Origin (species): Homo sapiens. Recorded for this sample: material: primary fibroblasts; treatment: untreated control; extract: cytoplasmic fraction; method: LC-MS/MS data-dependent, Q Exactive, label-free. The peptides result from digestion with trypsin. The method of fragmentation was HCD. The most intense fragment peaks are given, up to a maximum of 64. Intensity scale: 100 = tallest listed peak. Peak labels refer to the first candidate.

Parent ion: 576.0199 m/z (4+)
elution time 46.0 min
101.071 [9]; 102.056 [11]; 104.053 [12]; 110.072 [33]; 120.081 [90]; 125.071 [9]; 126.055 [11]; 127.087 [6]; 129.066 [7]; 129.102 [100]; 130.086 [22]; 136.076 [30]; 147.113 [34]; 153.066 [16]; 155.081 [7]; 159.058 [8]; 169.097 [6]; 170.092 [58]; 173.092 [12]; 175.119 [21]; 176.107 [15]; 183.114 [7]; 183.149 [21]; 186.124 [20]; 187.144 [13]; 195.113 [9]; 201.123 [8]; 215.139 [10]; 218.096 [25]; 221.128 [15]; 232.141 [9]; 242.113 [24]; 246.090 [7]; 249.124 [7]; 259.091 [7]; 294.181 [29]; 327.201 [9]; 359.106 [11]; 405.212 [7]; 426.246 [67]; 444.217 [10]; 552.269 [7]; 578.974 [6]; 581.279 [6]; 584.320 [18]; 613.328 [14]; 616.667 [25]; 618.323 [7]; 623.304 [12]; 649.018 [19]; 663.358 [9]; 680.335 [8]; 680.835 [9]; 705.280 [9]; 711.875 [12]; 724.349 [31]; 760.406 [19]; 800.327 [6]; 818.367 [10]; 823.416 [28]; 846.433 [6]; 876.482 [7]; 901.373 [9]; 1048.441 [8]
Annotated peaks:
y(1)-H2O	129.102
F immonium	120.081
y(1)	147.113
y(6)	724.349
y(2)	294.181
y(7)	823.416
a(2)	218.096
y(1)-NH3	130.086
y(5)	623.304
M immonium	104.053
E immonium	102.056
Q immonium	101.071
b(2)	246.090
y(4)	552.269
y(3)-H2O	405.212
What it could be:
  NMFTNQDRNGDGKVTAEEFK, probability 0.90
Formula: C96H149N29O35S
Precursor mass error: +0.6 ppm
Share of listed intensity explained: 38%
Backbone bonds with an ion: 7 of 19
Order not shown by the fragments: N1-M2, F3-K13